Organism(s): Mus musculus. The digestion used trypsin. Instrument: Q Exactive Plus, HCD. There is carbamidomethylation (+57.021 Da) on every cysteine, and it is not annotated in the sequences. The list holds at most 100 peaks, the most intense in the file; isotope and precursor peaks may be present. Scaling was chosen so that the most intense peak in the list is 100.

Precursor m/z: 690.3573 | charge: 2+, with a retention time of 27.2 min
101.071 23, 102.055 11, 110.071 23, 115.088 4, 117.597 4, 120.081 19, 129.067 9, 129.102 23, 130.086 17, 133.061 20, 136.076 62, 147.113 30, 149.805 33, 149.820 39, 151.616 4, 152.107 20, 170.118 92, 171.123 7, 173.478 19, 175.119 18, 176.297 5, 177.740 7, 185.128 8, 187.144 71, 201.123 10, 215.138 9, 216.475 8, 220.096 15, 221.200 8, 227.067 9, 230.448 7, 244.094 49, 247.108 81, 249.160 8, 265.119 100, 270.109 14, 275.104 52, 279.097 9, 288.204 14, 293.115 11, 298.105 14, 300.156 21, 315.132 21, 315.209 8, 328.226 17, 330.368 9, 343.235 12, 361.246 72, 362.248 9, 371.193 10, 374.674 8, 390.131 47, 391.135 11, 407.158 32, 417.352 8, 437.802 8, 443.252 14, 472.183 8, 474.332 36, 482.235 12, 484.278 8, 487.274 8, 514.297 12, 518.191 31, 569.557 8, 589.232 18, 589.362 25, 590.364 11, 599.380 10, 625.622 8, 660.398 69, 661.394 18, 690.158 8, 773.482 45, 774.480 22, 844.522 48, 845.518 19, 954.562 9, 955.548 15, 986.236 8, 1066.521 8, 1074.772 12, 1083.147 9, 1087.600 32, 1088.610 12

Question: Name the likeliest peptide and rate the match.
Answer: EYDQALADLK[hydroxyisobutyryl]K (90%)

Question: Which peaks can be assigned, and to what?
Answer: imm. Q at 101.07 | a1+ at 102.06 | y1-H2O+ at 129.10 | y1-NH3+ at 130.09 | imm. Y at 136.08 | y1+ at 147.11 | internal AL at 185.13 | internal DQ at 244.09 | a2+ at 265.12 | b2-H2O+ at 275.10 | internal YD at 279.10 | b2+ at 293.12 | internal LAD at 300.16 | internal DQA at 315.13 | internal LK[hydroxyisobutyryl] at 328.23 | y2-H2O+ at 343.24 | y2+ at 361.25 | y2+ isotope at 362.25 | internal ALAD at 371.19 | b3-H2O+ at 390.13 | b3-H2O+ isotope at 391.14 | internal YDQ at 407.16 | internal DLK[hydroxyisobutyryl] at 443.25 | y3+ at 474.33 | b4-H2O+ at 518.19 | b5-H2O+ at 589.23 | y4+ at 589.36 | y4+ isotope at 590.36 | y5+ at 660.40 | y6+ at 773.48 | y6+ isotope at 774.48 | y7+ at 844.52 | y7+ isotope at 845.52 | y8-H2O+ at 954.56 | y8-NH3+ at 955.55 | y9+ at 1087.60 | y9+ isotope at 1088.61

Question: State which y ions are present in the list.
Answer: y1, y2, y3, y4, y5, y6, y7 and y9.

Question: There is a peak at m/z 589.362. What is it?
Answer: m/z 589.362 is due to y4+, that is, the last 4 residues (DLKK), charge 1+.

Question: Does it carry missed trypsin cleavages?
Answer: None were missed.

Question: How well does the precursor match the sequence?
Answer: Calc. m/z 690.3563, error +1.5 ppm.